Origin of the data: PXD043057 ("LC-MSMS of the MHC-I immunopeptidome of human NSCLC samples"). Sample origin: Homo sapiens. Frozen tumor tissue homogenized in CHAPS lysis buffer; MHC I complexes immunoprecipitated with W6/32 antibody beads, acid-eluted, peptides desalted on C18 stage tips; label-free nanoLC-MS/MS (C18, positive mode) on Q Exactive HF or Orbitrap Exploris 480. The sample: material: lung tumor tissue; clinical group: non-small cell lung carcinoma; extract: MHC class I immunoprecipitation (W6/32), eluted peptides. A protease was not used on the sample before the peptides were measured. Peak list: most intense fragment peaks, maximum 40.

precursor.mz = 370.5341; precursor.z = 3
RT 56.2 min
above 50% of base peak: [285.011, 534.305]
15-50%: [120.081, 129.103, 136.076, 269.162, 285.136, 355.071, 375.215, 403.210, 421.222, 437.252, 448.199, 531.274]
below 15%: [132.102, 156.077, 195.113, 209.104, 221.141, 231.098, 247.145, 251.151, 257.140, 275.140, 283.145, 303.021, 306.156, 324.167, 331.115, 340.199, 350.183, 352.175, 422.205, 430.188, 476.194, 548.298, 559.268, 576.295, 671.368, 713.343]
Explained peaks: 534.305 y5, 269.162 y2, 437.252 y4, 403.210 int(HPPA), 136.076 imm(Y), 120.081 imm(F), 448.199 int(YFH), 285.136 int(FH), 421.222 b7(2+), 257.140 int(FH-CO), 576.295 b4, 132.102 y1, 275.140 b2-NH3, 306.156 int(PAH), 671.368 y6, 340.199 y3, 559.268 b4-NH3, 548.298 a4, 209.104 int(AH), 422.205 b3-NH3, 251.151 y2-H2O, 195.113 int(PP)
Top candidate: KYFHPPAHL
Probability: 99%
Mods: none
Molecular formula: C55H76N14O11
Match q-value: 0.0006
Neutral mass: 1108.580 Da